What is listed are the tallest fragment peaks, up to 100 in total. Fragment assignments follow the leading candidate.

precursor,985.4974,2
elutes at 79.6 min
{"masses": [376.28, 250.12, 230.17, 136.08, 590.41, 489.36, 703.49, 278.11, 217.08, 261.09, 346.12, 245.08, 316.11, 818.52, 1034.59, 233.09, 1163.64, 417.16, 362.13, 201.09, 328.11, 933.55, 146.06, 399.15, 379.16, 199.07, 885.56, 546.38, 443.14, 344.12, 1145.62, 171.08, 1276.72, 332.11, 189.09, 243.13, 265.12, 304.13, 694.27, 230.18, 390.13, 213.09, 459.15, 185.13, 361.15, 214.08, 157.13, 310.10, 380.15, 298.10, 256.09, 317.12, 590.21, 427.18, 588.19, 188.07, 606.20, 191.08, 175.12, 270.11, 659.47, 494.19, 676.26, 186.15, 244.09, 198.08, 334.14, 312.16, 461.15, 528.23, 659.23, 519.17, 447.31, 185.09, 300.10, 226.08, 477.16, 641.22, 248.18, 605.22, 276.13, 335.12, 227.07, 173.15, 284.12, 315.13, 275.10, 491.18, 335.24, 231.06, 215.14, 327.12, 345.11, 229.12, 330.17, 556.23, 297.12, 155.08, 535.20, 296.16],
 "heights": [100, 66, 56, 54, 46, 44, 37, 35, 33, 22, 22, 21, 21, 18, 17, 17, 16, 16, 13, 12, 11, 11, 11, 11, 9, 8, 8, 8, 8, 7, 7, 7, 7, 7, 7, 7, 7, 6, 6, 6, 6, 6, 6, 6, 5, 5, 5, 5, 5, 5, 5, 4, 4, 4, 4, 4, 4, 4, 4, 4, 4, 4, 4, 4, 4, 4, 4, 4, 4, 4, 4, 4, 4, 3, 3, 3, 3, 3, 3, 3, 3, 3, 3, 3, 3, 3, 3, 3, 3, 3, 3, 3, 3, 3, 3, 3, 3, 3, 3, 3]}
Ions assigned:
- y1, 376.28
- y2, 489.36
- y3, 590.41
- y4, 703.49
- y5, 818.52
- y6, 933.55
- y7, 1034.59
- y8, 1163.64
- y9, 1276.72
- b2, 278.11
- b3, 379.16
- b4, 494.19
- b6, 694.27
- y8-H2O, 1145.62
- b2-NH3, 261.09
- b3-H2O, 361.15
- b3-NH3, 362.13
- b4-NH3, 477.16
- b5-H2O, 605.22
- b5-NH3, 606.20
- b6-H2O, 676.26
- a2, 250.12
- internal AI-CO, 157.13
- internal AI, 185.13
- internal TD-CO, 189.09
- internal TD-H2O, 199.07
- internal EA, 201.09
- internal LT, 215.14
- internal TD, 217.08
- internal DE-H2O, 227.07
- internal DL, 229.12
- internal DD, 231.06
- internal IE, 243.13
- internal DE, 245.08
- internal YT, 265.12
- internal DEA-H2O, 298.10
- internal DLT-H2O, 312.16
- internal DEA, 316.11
- internal TDE-H2O, 328.11
- internal DLT, 330.17
- internal TDD, 332.11
- internal TDE, 346.12
- internal YTD, 380.15
- internal TDEA, 417.16
- internal ETDD, 461.15
- Imm-Y, 136.08
- tag ion, 230.17
First choice: NYTDEAIETDDLTIK(tmt)
P(correct): 99%
Next best: nothing close
Modified residues: a TMT 6/10/11-plex tag on K15
Elemental formula: C82[13C]4H137N18[15N]O33
Mass error: +3.6 ppm
Share of listed intensity explained: 76%
Cleavages seen: 12 of 14
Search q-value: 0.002
From protein: Proteasome subunit alpha type-7 (PSMA7, O14818)
Measured neutral mass: 1968.980 Da
Residues whose order the peaks leave open: N1-Y2, E5-A6

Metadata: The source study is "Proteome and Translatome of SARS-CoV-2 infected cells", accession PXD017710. The specimen is from Homo sapiens. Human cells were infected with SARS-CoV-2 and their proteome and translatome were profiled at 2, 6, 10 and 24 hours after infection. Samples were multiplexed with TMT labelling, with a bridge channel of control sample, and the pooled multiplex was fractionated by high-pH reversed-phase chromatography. Recorded for this sample: run type: fraction series; material: cells; fraction: 1. The peptides come from proteins digested with trypsin. The instrument was Q Exactive HF, and the fragmentation method was HCD.